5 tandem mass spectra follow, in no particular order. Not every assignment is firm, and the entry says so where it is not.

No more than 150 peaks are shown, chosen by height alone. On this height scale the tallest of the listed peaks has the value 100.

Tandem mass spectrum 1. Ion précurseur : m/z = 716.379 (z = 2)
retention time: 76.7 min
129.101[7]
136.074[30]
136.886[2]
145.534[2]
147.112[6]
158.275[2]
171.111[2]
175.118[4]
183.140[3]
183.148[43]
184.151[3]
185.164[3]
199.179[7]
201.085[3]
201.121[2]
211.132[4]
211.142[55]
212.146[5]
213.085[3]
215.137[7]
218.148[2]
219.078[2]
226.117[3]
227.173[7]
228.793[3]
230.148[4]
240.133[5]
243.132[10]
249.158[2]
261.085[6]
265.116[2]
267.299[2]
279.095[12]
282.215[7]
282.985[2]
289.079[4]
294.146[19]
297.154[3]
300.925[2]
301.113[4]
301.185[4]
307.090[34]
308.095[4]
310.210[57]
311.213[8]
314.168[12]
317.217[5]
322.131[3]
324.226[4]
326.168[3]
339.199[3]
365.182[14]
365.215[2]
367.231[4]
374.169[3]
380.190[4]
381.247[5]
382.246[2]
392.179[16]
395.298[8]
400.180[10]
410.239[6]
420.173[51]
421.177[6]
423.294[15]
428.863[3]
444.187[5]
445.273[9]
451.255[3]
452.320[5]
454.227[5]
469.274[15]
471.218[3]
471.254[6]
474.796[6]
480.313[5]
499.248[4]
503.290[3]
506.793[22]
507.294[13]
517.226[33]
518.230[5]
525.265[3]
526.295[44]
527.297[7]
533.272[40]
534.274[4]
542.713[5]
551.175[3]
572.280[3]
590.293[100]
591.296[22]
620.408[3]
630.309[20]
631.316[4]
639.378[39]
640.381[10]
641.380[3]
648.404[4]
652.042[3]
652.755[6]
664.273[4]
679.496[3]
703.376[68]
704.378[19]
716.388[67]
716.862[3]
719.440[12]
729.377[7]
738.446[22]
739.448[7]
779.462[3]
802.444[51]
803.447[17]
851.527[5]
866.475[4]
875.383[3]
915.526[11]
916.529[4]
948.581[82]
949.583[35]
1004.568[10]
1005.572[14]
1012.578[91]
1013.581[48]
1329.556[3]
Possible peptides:
#1 (fo)-DYLPLVLGPAAM(ox)K 0.85
Chemical formula: C66H106N14O19S; Backbone bonds with an ion: 10 of 12; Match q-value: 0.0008; Protein's organism: Mus musculus
Fragment assignments: 147.112 [y1], 294.146 [y2], 365.182 [y3], 533.272 [y5], 590.293 [y6], 703.376 [y7], 802.444 [y8], 915.526 [y9], 1012.578 [y10], 506.793 [y10²⁺], 307.090 [b2], 420.173 [b3], 517.226 [b4], 630.309 [b5], 729.377 [b6], 129.101 [y1-H2O], 230.148 [y2-CH4SO], 301.185 [y3-CH4SO], 469.274 [y5-CH4SO], 526.295 [y6-CH4SO], 639.378 [y7-CH4SO], 738.446 [y8-CH4SO], 851.527 [y9-CH4SO], 948.581 [y10-CH4SO], 474.796 [y10-CH4SO²⁺], 289.079 [b2-H2O], 279.095 [a2], 392.179 [a3], 171.111 [int LG], 183.148 [int LP-CO], 211.142 [int LP], 219.078 [int AM(ox)], 226.117 [int GPA], 240.133 [int PAA], 297.154 [int GPAA], 310.210 [int PLV], 324.226 [int LPL], 339.199 [int LGPA], 367.231 [int VLGP], 423.294 [int LPLV], 480.313 [int PLVLG], 136.074 [Y immonium], 184.151 [int LP-CO isotope], 212.146 [int LP isotope], 308.095 [b2 isotope], 311.213 [int PLV isotope], 421.177 [b3 isotope], 507.294 [y10²⁺ isotope], 518.230 [b4 isotope], 527.297 [y6-CH4SO isotope], 534.274 [y5 isotope], 591.296 [y6 isotope], 631.316 [b5 isotope], 640.381 [y7-CH4SO isotope], 641.380 [y7-CH4SO 2nd isotope], 704.378 [y7 isotope], 739.448 [y8-CH4SO isotope], 803.447 [y8 isotope], 916.529 [y9 isotope], 949.583 [y10-CH4SO isotope], 1013.581 [y10 isotope]

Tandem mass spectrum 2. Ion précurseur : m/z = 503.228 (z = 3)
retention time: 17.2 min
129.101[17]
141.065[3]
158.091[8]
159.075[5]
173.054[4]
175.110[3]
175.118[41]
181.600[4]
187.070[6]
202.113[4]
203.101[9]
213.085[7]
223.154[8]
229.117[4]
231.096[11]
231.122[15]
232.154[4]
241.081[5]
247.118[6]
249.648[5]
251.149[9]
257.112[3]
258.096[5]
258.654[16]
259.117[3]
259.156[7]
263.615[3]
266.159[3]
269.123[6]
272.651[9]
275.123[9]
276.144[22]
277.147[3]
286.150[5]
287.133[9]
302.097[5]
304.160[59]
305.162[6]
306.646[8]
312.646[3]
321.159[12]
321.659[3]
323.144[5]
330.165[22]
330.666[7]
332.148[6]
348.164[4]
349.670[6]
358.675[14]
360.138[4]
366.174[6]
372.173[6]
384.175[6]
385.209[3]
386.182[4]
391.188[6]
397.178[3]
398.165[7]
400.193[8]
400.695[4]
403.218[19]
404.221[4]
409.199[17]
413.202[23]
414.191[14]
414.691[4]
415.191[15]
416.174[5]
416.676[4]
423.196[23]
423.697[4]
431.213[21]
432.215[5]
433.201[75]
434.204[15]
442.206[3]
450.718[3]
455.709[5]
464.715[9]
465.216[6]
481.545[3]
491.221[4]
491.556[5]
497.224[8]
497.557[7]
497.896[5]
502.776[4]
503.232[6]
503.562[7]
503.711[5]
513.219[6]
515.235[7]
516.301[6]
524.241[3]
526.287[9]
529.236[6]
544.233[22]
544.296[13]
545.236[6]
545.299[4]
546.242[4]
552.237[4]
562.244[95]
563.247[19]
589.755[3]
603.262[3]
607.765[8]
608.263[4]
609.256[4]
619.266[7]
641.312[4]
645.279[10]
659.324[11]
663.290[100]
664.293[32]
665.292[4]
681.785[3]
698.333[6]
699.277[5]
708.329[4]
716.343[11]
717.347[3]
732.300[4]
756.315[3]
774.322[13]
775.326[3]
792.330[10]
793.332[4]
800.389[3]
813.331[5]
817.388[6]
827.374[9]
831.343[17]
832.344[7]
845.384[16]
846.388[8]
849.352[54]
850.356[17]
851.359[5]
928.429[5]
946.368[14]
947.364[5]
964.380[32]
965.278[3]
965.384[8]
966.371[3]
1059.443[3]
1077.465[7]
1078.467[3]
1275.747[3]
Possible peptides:
#1 (fo)-KHHLDGETEEER 0.90
Chemical formula: C61H94N20O25; Backbone bonds with an ion: 10 of 11; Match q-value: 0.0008; Protein's organism: Mus musculus
Fragment assignments: 175.118 [y1], 304.160 [y2], 433.201 [y3], 562.244 [y4], 663.290 [y5], 332.148 [y5²⁺], 792.330 [y6], 849.352 [y7], 964.380 [y8], 1077.465 [y9], 607.765 [y10²⁺], 431.213 [b3], 544.296 [b4], 272.651 [b4²⁺], 659.324 [b5], 330.165 [b5²⁺], 716.343 [b6], 358.675 [b6²⁺], 845.384 [b7], 423.196 [b7²⁺], 158.091 [y1-NH3], 286.150 [y2-H2O], 287.133 [y2-NH3], 415.191 [y3-H2O], 416.174 [y3-NH3], 544.233 [y4-H2O], 645.279 [y5-H2O], 323.144 [y5-H2O²⁺], 774.322 [y6-H2O], 831.343 [y7-H2O], 946.368 [y8-H2O], 1059.443 [y9-H2O], 276.144 [b2-H2O], 413.202 [b3-H2O], 526.287 [b4-H2O], 641.312 [b5-H2O], 321.159 [b5-H2O²⁺], 698.333 [b6-H2O], 349.670 [b6-H2O²⁺], 827.374 [b7-H2O], 928.429 [b8-H2O], 464.715 [b8-H2O²⁺], 529.236 [b9-H2O²⁺], 129.101 [a1], 266.159 [a2], 403.218 [a3], 516.301 [a4], 817.388 [a7], 497.224 [prec-H2O³⁺], 159.075 [int GE-CO], 173.054 [int DG], 187.070 [int GE], 203.101 [int ET-CO], 213.085 [int ET-H2O], 223.154 [int HL-CO], 229.117 [int LD], 231.096 [int ET], 251.149 [int HL], 275.123 [int HH], 302.097 [int DGE], 360.138 [int ETE], 366.174 [int HLD], 503.232 [int HHLD], 277.147 [b2-H2O isotope], 305.162 [y2 isotope], 321.659 [b5-H2O²⁺ isotope], 330.666 [b5²⁺ isotope], 404.221 [a3 isotope], 423.697 [b7²⁺ isotope], 432.215 [b3 isotope], 434.204 [y3 isotope], 465.216 [b8-H2O²⁺ isotope], 497.557 [prec-H2O³⁺ isotope], 497.896 [prec-H2O³⁺ 2nd isotope], 545.236 [y4-H2O isotope], 545.299 [b4 isotope], 546.242 [y4-H2O 2nd isotope], 563.247 [y4 isotope], 608.263 [y10²⁺ isotope], 664.293 [y5 isotope], 665.292 [y5 2nd isotope], 717.347 [b6 isotope], 775.326 [y6-H2O isotope], 793.332 [y6 isotope], 832.344 [y7-H2O isotope], 846.388 [b7 isotope], 850.356 [y7 isotope], 851.359 [y7 2nd isotope], 947.364 [y8-H2O isotope], 965.384 [y8 isotope], 1078.467 [y9 isotope]

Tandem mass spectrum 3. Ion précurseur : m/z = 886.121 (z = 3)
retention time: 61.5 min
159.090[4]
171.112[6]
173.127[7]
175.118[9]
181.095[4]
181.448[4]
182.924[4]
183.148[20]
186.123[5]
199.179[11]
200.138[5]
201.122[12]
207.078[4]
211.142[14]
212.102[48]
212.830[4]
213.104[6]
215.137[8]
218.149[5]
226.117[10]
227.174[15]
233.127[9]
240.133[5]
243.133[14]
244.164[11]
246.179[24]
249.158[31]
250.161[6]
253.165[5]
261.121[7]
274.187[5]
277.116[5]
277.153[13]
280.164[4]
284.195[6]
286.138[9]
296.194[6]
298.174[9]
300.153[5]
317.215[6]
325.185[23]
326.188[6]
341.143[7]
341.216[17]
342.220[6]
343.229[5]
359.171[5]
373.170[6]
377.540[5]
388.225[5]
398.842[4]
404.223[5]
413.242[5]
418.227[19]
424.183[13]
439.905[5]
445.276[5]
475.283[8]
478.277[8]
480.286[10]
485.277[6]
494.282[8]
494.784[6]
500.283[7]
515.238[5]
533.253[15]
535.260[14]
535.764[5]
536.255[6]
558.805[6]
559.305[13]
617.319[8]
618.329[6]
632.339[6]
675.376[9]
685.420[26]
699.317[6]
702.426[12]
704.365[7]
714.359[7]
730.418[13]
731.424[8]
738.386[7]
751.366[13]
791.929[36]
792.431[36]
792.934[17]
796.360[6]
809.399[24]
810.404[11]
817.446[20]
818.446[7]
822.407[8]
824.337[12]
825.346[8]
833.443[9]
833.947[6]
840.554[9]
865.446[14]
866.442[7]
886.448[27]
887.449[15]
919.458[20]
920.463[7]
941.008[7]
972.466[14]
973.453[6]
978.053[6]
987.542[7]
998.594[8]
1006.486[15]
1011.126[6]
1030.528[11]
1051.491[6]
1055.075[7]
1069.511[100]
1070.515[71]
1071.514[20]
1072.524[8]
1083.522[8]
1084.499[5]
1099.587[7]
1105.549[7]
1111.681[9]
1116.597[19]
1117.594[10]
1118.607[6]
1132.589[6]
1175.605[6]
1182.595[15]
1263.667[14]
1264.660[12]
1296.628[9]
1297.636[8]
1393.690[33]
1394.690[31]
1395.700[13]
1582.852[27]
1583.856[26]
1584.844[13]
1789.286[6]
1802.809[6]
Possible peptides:
#1 NKK(cam)FELGLEFPNLPYYIDGDVK 0.60
#2 NKKFE(cam)LGLEFPNLPYYIDGDVK 0.10
#3 NK(cam)KFELGLEFPNLPYYIDGDVK 0.05
Fragment assignments, taking the likeliest candidate: 246.179 [y2], 418.227 [y4], 533.253 [y5], 809.399 [y7], 972.466 [y8], 1069.511 [y9], 535.260 [y9²⁺], 1182.595 [y10], 1296.628 [y11], 1393.690 [y12], 704.365 [b5], 817.446 [b6], 494.282 [b8²⁺], 1116.597 [b9], 558.805 [b9²⁺], 1263.667 [b10], 632.339 [b10²⁺], 515.238 [y5-H2O], 226.117 [b2-NH3], 485.277 [b8-H2O²⁺], 284.195 [int LGL], 286.138 [int IDG], 300.153 [int ELG], 325.185 [int PNL], 359.171 [int FPN], 424.183 [int PYY], 326.188 [int PNL isotope], 494.784 [b8²⁺ isotope], 535.764 [y9²⁺ isotope], 810.404 [y7 isotope], 818.446 [b6 isotope], 1070.515 [y9 isotope], 1071.514 [y9 2nd isotope], 1072.524 [y9 3rd isotope], 1117.594 [b9 isotope], 1118.607 [b9 2nd isotope], 1264.660 [b10 isotope], 1297.636 [y11 isotope], 1394.690 [y12 isotope], 1395.700 [y12 2nd isotope]

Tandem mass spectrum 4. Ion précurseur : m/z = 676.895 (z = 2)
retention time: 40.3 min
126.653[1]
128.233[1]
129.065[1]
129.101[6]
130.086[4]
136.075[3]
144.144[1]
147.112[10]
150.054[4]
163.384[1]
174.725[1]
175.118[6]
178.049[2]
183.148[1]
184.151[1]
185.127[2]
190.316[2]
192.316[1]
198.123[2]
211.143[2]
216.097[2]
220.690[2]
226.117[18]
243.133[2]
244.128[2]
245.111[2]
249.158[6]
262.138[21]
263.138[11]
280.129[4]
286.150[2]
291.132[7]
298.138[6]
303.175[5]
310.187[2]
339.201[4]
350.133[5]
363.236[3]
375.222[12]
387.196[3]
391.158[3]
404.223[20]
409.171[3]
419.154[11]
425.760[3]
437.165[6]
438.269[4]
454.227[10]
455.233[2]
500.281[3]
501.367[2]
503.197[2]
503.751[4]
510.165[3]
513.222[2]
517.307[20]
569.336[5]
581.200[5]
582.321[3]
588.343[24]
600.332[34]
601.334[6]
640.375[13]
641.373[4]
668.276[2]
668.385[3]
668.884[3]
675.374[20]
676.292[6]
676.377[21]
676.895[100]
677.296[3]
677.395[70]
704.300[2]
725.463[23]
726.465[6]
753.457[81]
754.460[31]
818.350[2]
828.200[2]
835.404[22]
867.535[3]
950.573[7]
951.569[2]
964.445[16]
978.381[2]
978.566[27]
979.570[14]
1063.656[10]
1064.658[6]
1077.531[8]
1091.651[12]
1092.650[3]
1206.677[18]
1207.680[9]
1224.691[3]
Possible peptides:
#1 K(ac)RIEAIPQIDK 0.80
#2 (ac)-KRIEAIPQIDK 0.05
Protein's organism: Schistosoma japonicum
Fragment assignments, taking the likeliest candidate: 147.112 [y1], 262.138 [y2], 375.222 [y3], 600.332 [y5], 569.336 [b4], 640.375 [b5], 753.457 [b6], 425.760 [b7²⁺], 978.566 [b8], 1091.651 [b9], 1206.677 [b10], 129.101 [y1-H2O], 130.086 [y1-NH3], 244.128 [y2-H2O], 245.111 [y2-NH3], 582.321 [y5-H2O], 310.187 [b2-NH3], 725.463 [a6], 950.573 [a8], 1063.656 [a9], 668.385 [prec-NH3²⁺], 676.895 [prec²⁺], 183.148 [int IP-CO], 185.127 [int AI], 198.123 [int PQ-CO], 211.143 [int IP], 226.117 [int PQ], 243.133 [int IE], 339.201 [int IPQ], 454.227 [int PQID], 455.233 [int PQID isotope], 601.334 [y5 isotope], 641.373 [b5 isotope], 668.884 [prec-NH3²⁺ isotope], 677.395 [prec²⁺ isotope], 726.465 [a6 isotope], 754.460 [b6 isotope], 951.569 [a8 isotope], 979.570 [b8 isotope], 1064.658 [a9 isotope], 1092.650 [b9 isotope], 1207.680 [b10 isotope]

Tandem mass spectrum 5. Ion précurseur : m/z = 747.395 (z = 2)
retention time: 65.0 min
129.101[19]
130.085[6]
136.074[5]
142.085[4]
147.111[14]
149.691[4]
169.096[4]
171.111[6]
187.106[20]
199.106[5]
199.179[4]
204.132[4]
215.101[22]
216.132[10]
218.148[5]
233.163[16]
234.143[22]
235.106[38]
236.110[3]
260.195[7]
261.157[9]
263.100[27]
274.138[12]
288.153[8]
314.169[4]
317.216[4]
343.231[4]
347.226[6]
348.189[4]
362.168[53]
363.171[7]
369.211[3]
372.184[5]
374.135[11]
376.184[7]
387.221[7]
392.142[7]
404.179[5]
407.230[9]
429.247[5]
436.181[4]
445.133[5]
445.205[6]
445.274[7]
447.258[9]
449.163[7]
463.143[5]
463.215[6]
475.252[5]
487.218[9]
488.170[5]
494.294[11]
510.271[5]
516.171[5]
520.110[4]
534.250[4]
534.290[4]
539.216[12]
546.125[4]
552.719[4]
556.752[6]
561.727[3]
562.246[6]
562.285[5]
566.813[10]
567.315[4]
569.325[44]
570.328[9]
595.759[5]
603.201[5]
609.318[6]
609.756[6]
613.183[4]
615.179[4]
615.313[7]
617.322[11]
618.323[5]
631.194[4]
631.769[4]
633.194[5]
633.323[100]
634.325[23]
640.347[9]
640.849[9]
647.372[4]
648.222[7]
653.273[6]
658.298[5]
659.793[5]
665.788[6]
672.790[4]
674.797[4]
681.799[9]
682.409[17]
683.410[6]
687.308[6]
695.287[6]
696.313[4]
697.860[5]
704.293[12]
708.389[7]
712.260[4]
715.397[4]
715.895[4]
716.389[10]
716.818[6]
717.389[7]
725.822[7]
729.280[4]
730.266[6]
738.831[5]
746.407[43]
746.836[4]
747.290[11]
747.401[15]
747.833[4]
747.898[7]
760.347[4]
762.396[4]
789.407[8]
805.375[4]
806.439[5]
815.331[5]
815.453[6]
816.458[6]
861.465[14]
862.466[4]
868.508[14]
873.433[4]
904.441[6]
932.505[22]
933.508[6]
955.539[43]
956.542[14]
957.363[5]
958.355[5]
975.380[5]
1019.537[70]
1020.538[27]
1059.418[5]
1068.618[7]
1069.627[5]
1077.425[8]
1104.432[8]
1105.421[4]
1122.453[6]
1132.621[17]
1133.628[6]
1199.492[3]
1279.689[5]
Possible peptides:
#1 VDFLSK(cm)LPEM(ox)LK 0.75
Fragment assignments: 147.111 [y1], 260.195 [y2], 407.230 [y3], 633.323 [y5], 932.505 [y7], 1019.537 [y8], 510.271 [y8²⁺], 1132.621 [y9], 566.813 [y9²⁺], 1279.689 [y10], 640.347 [y10²⁺], 697.860 [y11²⁺], 215.101 [b2], 362.168 [b3], 475.252 [b4], 562.285 [b5], 861.465 [b7], 129.101 [y1-H2O], 130.085 [y1-NH3], 343.231 [y3-CH4SO], 569.325 [y5-CH4SO], 615.313 [y5-H2O], 682.409 [y6-CH4SO], 868.508 [y7-CH4SO], 955.539 [y8-CH4SO], 1068.618 [y9-CH4SO], 187.106 [a2], 447.258 [a4], 534.290 [a5], 715.397 [prec-CH4SO²⁺], 348.189 [int FLS], 369.211 [int LSK(cm)-H2O], 374.135 [int PEM(ox)], 376.184 [int DFL], 387.221 [int LSK(cm)], 463.215 [int DFLS], 487.218 [int LPEM(ox)], 363.171 [b3 isotope], 567.315 [y9²⁺ isotope], 570.328 [y5-CH4SO isotope], 634.325 [y5 isotope], 640.849 [y10²⁺ isotope], 683.410 [y6-CH4SO isotope], 715.895 [prec-CH4SO²⁺ isotope], 862.466 [b7 isotope], 933.508 [y7 isotope], 956.542 [y8-CH4SO isotope], 1020.538 [y8 isotope], 1069.627 [y9-CH4SO isotope], 1133.628 [y9 isotope]

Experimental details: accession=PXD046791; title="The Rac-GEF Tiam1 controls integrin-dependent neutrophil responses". Organism: Mus musculus. The study asks how the Rac-GEF Tiam1 controls neutrophil adhesion, migration and effector responses. Proteins binding nucleotide-free GST-Rac1-G15A were pulled down from fMLP-stimulated wild type and Tiam1 knockout mouse neutrophils and identified by mass spectrometry. Experimental condition: material: neutrophils; treatment: fMLP; bait GST-Rac1-G15A; extract: GST-Rac1-G15A pull-down, high-pH reversed-phase fractions. Digested with trypsin. MS/MS on Orbitrap Fusion Lumos, fragmentation by HCD.